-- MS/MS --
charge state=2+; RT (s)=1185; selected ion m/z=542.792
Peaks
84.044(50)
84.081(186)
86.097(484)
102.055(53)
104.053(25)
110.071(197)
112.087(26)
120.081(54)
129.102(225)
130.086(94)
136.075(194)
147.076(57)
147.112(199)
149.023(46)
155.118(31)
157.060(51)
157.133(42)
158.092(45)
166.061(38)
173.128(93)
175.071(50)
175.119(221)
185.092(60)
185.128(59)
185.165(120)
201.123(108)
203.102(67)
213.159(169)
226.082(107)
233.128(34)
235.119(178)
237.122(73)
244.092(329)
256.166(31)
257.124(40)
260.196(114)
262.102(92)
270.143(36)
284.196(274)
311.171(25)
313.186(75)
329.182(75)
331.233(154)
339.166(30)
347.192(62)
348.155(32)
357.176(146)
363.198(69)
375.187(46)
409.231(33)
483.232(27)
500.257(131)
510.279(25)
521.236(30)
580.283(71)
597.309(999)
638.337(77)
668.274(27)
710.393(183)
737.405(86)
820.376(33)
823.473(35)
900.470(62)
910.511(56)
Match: SSSIIPHSTR
Probability: 99%
Mods: none
Chemical formula: C45H77N15O16
Theoretical neutral mass: 1083.5673 Da
Intensity explained: 54%
Cleavages seen: 7 of 9
Measured neutral mass: 1083.569 Da
Residues whose order the peaks leave open: S8-T9
Assigned peaks:
175.12,y1 +R
363.20,y3 +ST
500.26,y4 +H
597.31,y5 +P
710.39,y6 +I
823.47,y7 +I
910.51,y8 +S
175.07,b2 +SS
262.10,b3 +S
375.19,b4 +I
158.09,y1-NH3
483.23,y4-NH3
580.28,y5-NH3
157.06,b2-H2O
244.09,b3-H2O
357.18,b4-H2O
147.08,a2
347.19,a4
173.13,int SI-CO
201.12,int SI
235.12,int PH
86.10,imm. L/I
110.07,imm. H
112.09,imm. R-NH3

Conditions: Sample origin: Schistosoma mansoni. Sample conditions: material: male head; time: adult, 45 days after mouse infection; sex: male. The peptides result from digestion with trypsin.